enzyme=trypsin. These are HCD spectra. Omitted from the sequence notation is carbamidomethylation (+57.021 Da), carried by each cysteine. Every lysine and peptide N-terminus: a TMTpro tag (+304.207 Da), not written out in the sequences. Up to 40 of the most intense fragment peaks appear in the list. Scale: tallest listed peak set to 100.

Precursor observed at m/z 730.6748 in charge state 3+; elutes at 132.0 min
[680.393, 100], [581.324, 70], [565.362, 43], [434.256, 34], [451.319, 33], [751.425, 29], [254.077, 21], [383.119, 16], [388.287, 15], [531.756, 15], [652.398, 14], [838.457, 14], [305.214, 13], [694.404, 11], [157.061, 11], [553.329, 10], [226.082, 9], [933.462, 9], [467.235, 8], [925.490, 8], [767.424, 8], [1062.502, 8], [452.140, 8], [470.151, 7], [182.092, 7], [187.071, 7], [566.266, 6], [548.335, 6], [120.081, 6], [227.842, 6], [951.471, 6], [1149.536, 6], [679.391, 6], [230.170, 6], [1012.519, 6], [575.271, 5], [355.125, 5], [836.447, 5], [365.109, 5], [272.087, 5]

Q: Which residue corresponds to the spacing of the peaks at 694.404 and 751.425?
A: The residue mass of glycine (G) is 57.021, which matches the gap of 57.021.

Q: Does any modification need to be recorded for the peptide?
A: Yes, phosphorylation on S5.

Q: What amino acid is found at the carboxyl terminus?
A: K = lysine.

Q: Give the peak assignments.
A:
y1 +K 451.319
y2 +N 565.362
y3 +E 694.404
y4 +G 751.425
y5 +S 838.457
y6 +S 925.490
y7 +S 1012.519
b1 +E 434.256
b2 +F 581.324
b3 +V 680.393
b4 +S 767.424
y2-NH3 548.335
b5-H3PO4 836.447
b6-H3PO4 951.471
a2 553.329
a3 652.398
internal GE 187.071
immonium F 120.081
cleaved tag 305.214

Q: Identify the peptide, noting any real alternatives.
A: EFVSS[Phospho]DESSSGENK - fairly confident, 90%